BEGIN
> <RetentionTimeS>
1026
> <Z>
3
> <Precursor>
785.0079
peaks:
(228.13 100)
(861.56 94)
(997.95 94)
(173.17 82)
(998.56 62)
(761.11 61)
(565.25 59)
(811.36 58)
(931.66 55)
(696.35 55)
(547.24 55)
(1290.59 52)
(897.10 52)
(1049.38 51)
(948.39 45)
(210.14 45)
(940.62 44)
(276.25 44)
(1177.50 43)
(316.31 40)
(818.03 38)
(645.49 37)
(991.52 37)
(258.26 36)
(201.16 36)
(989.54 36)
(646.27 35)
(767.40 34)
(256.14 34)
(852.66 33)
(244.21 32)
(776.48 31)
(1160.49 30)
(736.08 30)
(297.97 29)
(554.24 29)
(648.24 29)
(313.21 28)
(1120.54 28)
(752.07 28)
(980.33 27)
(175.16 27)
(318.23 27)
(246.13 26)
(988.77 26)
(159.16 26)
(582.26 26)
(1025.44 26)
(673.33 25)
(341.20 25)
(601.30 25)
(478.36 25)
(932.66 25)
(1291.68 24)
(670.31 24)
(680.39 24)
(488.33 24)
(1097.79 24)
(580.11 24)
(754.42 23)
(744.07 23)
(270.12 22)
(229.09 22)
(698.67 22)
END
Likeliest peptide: ASSIDSASNTELQTHDMSSDEK - very high
Explained intensity: 44%
Taxon: Mus musculus
Precursor neutral mass: 2352.002 Da
Residues the ladder does not order: A1-S2, T10-E11, S19-D20, E21-K22
Marked peaks:
  159.16 b2
  228.13 b3-H2O
  246.13 b3
  276.25 y2
  341.20 b4-H2O
  478.36 y4
  565.25 y5
  696.35 y6
  752.07 y13-H2O++
  761.11 y13++
  811.36 y7
  818.03 y14++
  861.56 y15++
  897.10 y16++
  940.62 y17++
  948.39 y8
  997.95 y18++
  1049.38 y9
  1160.49 y10-NH3
  1177.50 y10
  1290.59 y11
  1291.68 y11 M+1

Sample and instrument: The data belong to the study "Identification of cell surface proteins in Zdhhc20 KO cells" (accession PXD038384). The sample originates from Mus musculus. Cell surface proteins biotinylated with Sulfo-NHS-SS-biotin and enriched, then digested; about 1 µg loaded on Evotips and separated on an Evosep One (15 cm column, 44 min) coupled to an Orbitrap Fusion Lumos, positive mode, with ion trap CID MS2. Sample conditions: material: pancreatic cancer cells; genotype: wild type (parental); extract: cell surface biotinylation enrichment. Proteolysis was carried out with trypsin. Fragment spectra were generated by HCD and measured on Orbitrap Fusion Lumos. MS2 resolution: low (0.5 m/z tolerance).